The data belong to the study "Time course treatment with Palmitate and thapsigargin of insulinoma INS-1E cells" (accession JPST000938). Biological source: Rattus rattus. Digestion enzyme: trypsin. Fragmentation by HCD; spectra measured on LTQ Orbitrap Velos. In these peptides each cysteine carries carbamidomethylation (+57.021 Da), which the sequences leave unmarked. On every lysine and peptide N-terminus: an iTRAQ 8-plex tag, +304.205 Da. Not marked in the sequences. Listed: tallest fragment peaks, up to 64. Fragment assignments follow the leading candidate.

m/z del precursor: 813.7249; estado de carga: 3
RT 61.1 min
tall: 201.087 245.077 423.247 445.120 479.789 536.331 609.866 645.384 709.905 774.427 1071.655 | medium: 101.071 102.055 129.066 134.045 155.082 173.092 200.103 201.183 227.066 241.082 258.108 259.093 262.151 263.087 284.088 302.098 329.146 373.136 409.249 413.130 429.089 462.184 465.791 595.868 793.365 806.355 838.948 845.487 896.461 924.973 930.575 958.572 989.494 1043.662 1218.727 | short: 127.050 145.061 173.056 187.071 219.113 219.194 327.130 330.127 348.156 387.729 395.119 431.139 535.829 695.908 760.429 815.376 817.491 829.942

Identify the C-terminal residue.
D = aspartate.

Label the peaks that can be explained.
134.045 → y1 +D
263.087 → y2 +E
462.184 → y5 +AGA
387.729 → b4^2+
845.487 → b5 +A
423.247 → b5^2+
958.572 → b6 +L
479.789 → b6^2+
1071.655 → b7 +L
536.331 → b7^2+
1218.727 → b8 +F
609.866 → b8^2+
645.384 → b9^2+ +A
709.905 → b10^2+ +E
838.948 → b12^2+ +EE
896.461 → b13^2+ +D
924.973 → b14^2+ +G
989.494 → b15^2+ +E
245.077 → y2-18
373.136 → y4-18
829.942 → b12-18^2+
817.491 → a5
930.575 → a6
1043.662 → a7
129.066 → int. AG
145.061 → int. DG-28
173.056 → int. DG
173.092 → int. AE-28
187.071 → int. GE
200.103 → int. AGA
201.087 → int. AE
219.113 → int. FA
241.082 → int. EE-18
258.108 → int. GEA
259.093 → int. EE
284.088 → int. EDG-18
302.098 → int. EDG
329.146 → int. EAGA
330.127 → int. AEE
348.156 → int. FAE
431.139 → int. EEDG
101.071 → imm. Q
102.055 → imm. E

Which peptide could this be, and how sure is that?
1. ARQNALLFAEEEDGEAGAED - 99%

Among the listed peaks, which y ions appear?
y1, y2 and y5.

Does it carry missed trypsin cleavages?
missed=1; after R2.

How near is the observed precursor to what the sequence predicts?
The m/z calculates to 813.7241, so the error is +1.0 ppm.

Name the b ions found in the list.
b4, b5, b6, b7, b8, b9, b10, b12, b13, b14 and b15.